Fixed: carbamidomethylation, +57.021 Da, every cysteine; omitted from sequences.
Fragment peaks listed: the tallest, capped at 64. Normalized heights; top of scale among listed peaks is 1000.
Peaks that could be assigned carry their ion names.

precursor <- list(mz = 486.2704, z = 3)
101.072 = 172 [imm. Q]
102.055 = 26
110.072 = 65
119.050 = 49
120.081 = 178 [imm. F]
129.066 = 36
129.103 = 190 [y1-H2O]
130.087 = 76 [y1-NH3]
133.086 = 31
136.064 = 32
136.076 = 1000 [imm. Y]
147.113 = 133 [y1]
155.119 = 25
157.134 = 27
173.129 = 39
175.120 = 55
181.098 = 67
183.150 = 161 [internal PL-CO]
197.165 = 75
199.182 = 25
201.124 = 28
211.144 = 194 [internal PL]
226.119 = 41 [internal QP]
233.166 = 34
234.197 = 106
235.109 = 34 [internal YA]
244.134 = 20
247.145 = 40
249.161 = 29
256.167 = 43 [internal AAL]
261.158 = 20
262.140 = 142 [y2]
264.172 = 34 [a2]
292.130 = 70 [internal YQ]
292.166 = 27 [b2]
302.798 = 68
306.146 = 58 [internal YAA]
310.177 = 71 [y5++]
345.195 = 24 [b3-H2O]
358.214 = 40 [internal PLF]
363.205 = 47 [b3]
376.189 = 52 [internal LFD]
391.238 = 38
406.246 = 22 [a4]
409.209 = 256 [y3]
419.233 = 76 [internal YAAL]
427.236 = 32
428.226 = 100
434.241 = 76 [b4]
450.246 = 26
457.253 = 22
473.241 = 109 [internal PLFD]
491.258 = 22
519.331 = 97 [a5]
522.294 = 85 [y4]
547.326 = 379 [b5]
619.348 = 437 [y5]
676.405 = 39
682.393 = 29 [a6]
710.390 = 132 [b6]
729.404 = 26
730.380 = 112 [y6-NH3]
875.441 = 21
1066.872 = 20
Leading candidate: KYAALYQPLFDK
Chance of being right: 0.99
Theoretical neutral mass: 1455.7762 Da | Precursor error: +9.0 ppm | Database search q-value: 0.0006 | Neutral mass: 1455.789 Da | Order not fixed by the main ion series: K1-Y2

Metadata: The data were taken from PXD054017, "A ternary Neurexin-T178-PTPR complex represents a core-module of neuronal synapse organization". Organisms in this study: Mus musculus and Rattus norvegicus. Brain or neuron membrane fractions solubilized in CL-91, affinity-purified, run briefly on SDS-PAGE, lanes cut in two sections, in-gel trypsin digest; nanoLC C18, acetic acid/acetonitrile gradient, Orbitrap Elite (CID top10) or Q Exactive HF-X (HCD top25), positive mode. Digestion was done with trypsin. Peptides were fragmented with HCD.